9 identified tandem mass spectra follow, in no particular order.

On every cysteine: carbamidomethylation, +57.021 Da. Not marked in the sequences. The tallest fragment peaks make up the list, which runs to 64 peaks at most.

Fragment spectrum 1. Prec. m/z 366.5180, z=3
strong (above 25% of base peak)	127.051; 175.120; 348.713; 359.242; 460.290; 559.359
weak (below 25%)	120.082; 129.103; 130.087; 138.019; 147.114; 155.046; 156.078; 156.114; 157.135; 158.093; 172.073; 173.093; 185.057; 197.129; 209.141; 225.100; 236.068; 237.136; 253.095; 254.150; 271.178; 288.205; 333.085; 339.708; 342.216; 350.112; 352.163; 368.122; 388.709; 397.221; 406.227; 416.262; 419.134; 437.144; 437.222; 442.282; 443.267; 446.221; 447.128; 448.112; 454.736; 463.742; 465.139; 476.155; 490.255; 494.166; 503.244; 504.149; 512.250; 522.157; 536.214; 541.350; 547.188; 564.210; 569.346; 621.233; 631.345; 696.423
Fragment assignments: 175.120 [y1 +R], 288.205 [y2 +I], 359.242 [y3 +A], 460.290 [y4 +T], 559.359 [y5 +V], 696.423 [y6 +H], 348.713 [y6++], 406.227 [y7++ +D], 463.742 [y8++ +D], 172.073 [b2 +GN], 158.093 [y1-NH3], 271.178 [y2-NH3], 342.216 [y3-NH3], 442.282 [y4-H2O], 443.267 [y4-NH3], 541.350 [y5-H2O], 339.708 [y6-H2O++], 397.221 [y7-H2O++], 454.736 [y8-H2O++], 512.250 [y9-NH3++], 155.046 [b2-NH3], 522.157 [b5-NH3], 621.233 [b6-NH3], 173.093 [internal-TA], 209.141 [internal-HV-CO], 225.100 [internal-DH-CO], 237.136 [internal-HV], 253.095 [internal-DH], 352.163 [internal-DHV], 368.122 [internal-DDH]
First choice: GNDDHVTAIR [near certain]
Formula: C44H72N16O17
Neutral mass: 1096.532 Da

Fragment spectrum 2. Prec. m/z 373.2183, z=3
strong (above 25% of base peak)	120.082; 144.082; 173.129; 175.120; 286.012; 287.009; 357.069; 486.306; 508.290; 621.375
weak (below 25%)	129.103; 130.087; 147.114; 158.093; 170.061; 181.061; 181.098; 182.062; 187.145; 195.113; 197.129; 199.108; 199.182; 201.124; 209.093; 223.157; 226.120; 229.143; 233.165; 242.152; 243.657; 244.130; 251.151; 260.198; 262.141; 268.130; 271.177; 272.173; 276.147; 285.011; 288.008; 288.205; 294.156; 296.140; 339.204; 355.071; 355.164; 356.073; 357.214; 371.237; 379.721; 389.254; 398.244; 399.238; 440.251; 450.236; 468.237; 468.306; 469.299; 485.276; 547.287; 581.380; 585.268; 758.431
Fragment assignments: 175.120 [y1 +R], 288.205 [y2 +L], 389.254 [y3 +T], 486.306 [y4 +P], 243.657 [y4++], 244.130 [b2 +DK], 357.214 [b3 +L], 485.276 [b4 +Q], 158.093 [y1-NH3], 271.177 [y2-NH3], 226.120 [b2-H2O], 339.204 [b3-H2O], 120.082 [imm(F)]
First choice: DKLQFPTLR [near certain]
Formula: C51H84N14O14
Neutral mass: 1116.633 Da

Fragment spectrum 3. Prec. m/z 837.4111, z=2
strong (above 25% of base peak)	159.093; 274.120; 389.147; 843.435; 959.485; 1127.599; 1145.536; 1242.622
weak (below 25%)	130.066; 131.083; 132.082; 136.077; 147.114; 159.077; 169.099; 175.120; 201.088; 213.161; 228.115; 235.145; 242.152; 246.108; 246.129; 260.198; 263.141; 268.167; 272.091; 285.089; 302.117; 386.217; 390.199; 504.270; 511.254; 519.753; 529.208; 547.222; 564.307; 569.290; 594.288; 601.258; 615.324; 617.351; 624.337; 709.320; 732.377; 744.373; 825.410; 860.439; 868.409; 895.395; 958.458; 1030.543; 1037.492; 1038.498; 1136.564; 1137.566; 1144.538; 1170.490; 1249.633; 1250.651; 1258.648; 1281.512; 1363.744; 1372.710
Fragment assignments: 147.114 [y1 +K], 260.198 [y2 +L], 504.270 [y4 +ED], 617.351 [y5 +I], 732.377 [y6 +D], 860.439 [y7 +Q], 1030.543 [y9 +AV], 1127.599 [y10 +P], 564.307 [y10++], 1242.622 [y11 +D], 159.077 [b2 +SA], 246.108 [b3 +S], 547.222 [b5 +WD], 529.208 [b5-H2O], 131.083 [a2], 268.167 [internal-PAV], 389.147 [internal-SWD], 511.254 [internal-PAVQD], 624.337 [internal-PAVQDI], 159.093 [imm(W)]
First choice: SASWDPAVQDIEDLK [near certain]
Formula: C73H112N18O27
Neutral mass: 1672.808 Da

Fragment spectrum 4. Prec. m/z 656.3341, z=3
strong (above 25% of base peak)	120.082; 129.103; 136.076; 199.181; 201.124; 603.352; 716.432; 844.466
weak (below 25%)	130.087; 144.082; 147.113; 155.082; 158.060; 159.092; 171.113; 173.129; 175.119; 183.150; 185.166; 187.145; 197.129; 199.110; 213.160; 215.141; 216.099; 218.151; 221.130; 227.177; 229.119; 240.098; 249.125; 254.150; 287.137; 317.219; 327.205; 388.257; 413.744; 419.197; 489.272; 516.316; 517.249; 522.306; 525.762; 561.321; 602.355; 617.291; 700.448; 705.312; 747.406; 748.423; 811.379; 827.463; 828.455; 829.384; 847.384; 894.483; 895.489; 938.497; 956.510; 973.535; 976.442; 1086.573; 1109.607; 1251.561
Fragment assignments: 147.113 [y1 +K], 218.151 [y2 +A], 317.219 [y3 +V], 388.257 [y4 +A], 516.316 [y5 +Q], 603.352 [y6 +S], 716.432 [y7 +I], 973.535 [y9 +EQ], 215.141 [b2 +LT], 419.197 [b4 +GM[Oxidation]], 847.384 [b8], 1251.561 [b11 +FEQ], 129.103 [y1-H2O], 130.087 [y1-NH3], 201.124 [y2-NH3], 827.463 [y8-NH3], 413.744 [y8-H2O++], 956.510 [y9-NH3], 197.129 [b2-H2O], 254.150 [b3-H2O], 829.384 [b8-H2O], 976.442 [b9-H2O], 187.145 [a2], 171.113 [internal-AV], 199.110 [internal-PT], 216.099 [internal-SQ], 221.130 [internal-TF-CO], 249.125 [internal-TF], 287.137 [internal-SQA], 705.312 [internal-PTETFE], 120.082 [imm(F)]
First choice: LTGM[Oxidation]PTETFEQISQAVAK [near certain]
Formula: C85H139N21O30S
Neutral mass: 1965.980 Da

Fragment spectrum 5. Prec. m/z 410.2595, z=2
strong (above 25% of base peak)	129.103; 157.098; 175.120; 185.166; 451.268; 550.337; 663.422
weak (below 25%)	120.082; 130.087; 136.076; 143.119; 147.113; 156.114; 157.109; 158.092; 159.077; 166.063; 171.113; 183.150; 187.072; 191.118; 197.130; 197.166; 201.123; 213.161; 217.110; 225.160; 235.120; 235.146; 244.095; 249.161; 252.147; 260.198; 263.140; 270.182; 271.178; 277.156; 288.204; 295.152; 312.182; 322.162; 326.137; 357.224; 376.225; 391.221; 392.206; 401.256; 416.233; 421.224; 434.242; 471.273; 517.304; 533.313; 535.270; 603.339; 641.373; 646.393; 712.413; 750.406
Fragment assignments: 175.120 [y1 +R], 288.204 [y2 +L], 451.268 [y3 +Y], 550.337 [y4 +V], 663.422 [y5 +L], 157.098 [b2 +GV], 270.182 [b3 +L], 157.109 [y1-H2O], 158.092 [y1-NH3], 271.178 [y2-NH3], 434.242 [y3-NH3], 533.313 [y4-NH3], 646.393 [y5-NH3], 129.103 [a2], 401.256 [prec-H2O++], 185.166 [internal-VL-CO], 213.161 [internal-VL], 235.146 [internal-VY-CO], 249.161 [internal-YL-CO], 263.140 [internal-VY], 277.156 [internal-YL], 376.225 [internal-LVY], 136.076 [imm(Y)]
First choice: GVLVYLR [near certain]
Formula: C39H66N10O9
Neutral mass: 818.504 Da

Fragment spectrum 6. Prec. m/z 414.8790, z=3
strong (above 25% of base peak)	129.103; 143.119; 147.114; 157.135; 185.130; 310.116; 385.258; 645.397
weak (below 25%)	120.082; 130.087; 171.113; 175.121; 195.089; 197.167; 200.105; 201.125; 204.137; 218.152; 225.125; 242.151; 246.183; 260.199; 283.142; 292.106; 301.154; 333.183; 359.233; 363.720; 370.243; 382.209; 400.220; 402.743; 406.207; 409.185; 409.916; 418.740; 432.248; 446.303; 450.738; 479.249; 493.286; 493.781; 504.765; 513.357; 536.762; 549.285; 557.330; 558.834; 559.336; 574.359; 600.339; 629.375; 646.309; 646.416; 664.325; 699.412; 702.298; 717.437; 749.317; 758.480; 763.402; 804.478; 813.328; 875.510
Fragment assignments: 147.114 [y1 +K], 260.199 [y2 +L], 763.402 [y6], 382.209 [y6++], 450.738 [y7++ +H], 479.249 [y8++ +G], 536.762 [y9++ +D], 171.113 [b2 +GL], 129.103 [y1-H2O], 130.087 [y1-NH3], 600.339 [y5-CH4SO], 699.412 [y6-CH4SO], 418.740 [y7-CH4SO++], 504.765 [y9-CH4SO++], 143.119 [a2], 310.116 [internal-DGH], 409.185 [internal-DGHV]
First choice: GLDGHVM[Oxidation]EQLK [near certain]
Formula: C52H87N15O18S
Neutral mass: 1241.615 Da

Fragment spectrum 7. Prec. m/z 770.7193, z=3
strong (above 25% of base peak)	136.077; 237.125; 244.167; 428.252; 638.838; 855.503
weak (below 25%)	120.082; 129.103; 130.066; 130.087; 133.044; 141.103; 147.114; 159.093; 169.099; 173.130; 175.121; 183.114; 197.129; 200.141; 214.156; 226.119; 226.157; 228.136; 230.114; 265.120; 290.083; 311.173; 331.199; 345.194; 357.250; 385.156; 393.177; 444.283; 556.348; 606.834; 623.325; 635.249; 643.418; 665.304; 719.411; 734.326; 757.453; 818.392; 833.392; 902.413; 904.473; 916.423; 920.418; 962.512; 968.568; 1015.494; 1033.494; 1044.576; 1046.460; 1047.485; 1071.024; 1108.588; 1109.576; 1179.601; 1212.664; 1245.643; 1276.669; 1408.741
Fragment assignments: 147.114 [y1 +K], 331.199 [y3 +PS], 428.252 [y4 +P], 556.348 [y5 +K], 719.411 [y6 +Y], 962.512 [y8 +GW], 1245.643 [y10 +PW], 623.325 [y10++], 228.136 [b2 +QV], 129.103 [y1-H2O], 130.087 [y1-NH3], 311.173 [b3-H2O], 200.141 [a2], 136.077 [imm(Y)], 159.093 [imm(W)]
First choice: QVTQYISDEPWGWYKPPSK with an M+1 precursor [very likely]
Formula: C109H153N25O31
Neutral mass: 2309.136 Da (M+1 peak)

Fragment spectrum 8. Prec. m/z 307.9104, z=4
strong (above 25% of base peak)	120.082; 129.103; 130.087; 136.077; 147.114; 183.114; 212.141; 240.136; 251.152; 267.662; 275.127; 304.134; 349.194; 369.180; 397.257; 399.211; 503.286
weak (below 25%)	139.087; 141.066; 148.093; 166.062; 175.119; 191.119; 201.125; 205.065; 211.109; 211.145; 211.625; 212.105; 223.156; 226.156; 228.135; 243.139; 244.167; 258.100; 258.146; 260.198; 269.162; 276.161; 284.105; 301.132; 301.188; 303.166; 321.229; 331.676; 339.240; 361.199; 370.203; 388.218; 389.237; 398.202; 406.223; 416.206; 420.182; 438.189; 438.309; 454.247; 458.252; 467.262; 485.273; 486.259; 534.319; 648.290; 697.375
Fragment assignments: 147.114 [y1 +K], 260.198 [y2 +L], 397.257 [y3 +H], 534.319 [y4 +H], 267.662 [y4++], 697.375 [y5 +Y], 349.194 [y5++], 361.199 [y9+++], 205.065 [b2 +M[Oxidation]G], 304.134 [b3 +V], 129.103 [y1-H2O], 130.087 [y1-NH3], 454.247 [y7-H2O++], 141.066 [b2-CH4SO], 240.136 [b3-CH4SO], 369.180 [b4-CH4SO], 438.189 [internal-YHH], 136.077 [imm(Y)]
First choice: M[Oxidation]GVEVYHHLK [near certain]
Formula: C55H85N15O15S
Neutral mass: 1227.612 Da

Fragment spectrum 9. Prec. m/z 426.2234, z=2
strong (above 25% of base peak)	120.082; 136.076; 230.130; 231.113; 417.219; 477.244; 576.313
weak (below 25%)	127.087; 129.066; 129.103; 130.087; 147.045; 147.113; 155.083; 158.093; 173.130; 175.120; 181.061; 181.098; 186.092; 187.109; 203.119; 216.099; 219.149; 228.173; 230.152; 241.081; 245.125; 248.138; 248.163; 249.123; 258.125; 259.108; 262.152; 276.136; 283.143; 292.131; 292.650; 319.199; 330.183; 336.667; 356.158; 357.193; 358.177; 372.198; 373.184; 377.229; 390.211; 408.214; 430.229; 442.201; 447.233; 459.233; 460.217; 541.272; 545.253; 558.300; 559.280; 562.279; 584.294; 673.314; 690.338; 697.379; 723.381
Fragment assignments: 175.120 [y1 +R], 262.152 [y2 +S], 390.211 [y3 +Q], 477.244 [y4 +S], 576.313 [y5 +V], 723.381 [y6 +F], 276.136 [b2 +QF], 158.093 [y1-NH3], 245.125 [y2-NH3], 372.198 [y3-H2O], 373.184 [y3-NH3], 459.233 [y4-H2O], 460.217 [y4-NH3], 558.300 [y5-H2O], 258.125 [b2-H2O], 259.108 [b2-NH3], 357.193 [b3-H2O], 358.177 [b3-NH3], 248.138 [a2], 417.219 [prec-H2O++], 187.109 [internal-VS], 216.099 [internal-SQ], 120.082 [imm(F)]
First choice: QFVSQSR [near certain]
Formula: C36H58N12O12
Neutral mass: 850.432 Da

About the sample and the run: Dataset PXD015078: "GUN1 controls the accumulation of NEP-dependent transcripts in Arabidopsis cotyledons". Organism(s): Arabidopsis thaliana. Soluble proteins from ground 6 DAS seedlings in HEPES buffer, short SDS-PAGE, in-gel trypsin digestion; nanoLC on a 40 cm C18 column, 60 min gradient, Q Exactive HF DDA (top 30). Digest: trypsin.